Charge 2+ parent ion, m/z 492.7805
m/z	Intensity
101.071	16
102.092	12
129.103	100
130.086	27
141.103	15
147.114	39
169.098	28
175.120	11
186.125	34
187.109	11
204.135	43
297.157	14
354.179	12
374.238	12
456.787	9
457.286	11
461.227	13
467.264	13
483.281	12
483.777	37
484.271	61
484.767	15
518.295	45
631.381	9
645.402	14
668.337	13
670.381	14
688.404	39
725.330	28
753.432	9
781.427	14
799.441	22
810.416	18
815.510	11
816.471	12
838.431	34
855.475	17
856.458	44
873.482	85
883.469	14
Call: KGQ[Ammonia-loss]GIGSGLGK (0.65)
Observed mass: 983.546 Da
Explained peaks: y1 147.114, y2 204.135, y4 374.238, y6 518.295, y7 631.381, y8 688.404, y9 799.441, y10 856.458, b2 186.125, b3 297.157, b4 354.179, b5 467.264, b8 668.337, b9 781.427, y1-H2O 129.103, y1-NH3 130.086, y2-NH3 187.109, b2-NH3 169.098, a9 753.432, p-H2O++ 483.777, p-NH3++ 484.271

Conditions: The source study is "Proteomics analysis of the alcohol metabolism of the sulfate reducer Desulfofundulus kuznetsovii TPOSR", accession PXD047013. Origin (species): Desulfofundulus sp. TPOSR. Sample details: strain: TPOSR (DSM 110707); genome: GCF_011393055.1; material: cells; treatment: lactate (20 mM) as electron donor; time: mid-exponential phase. Digested with trypsin. Note that the data were acquired on Orbitrap Exploris 480 with HCD fragmentation.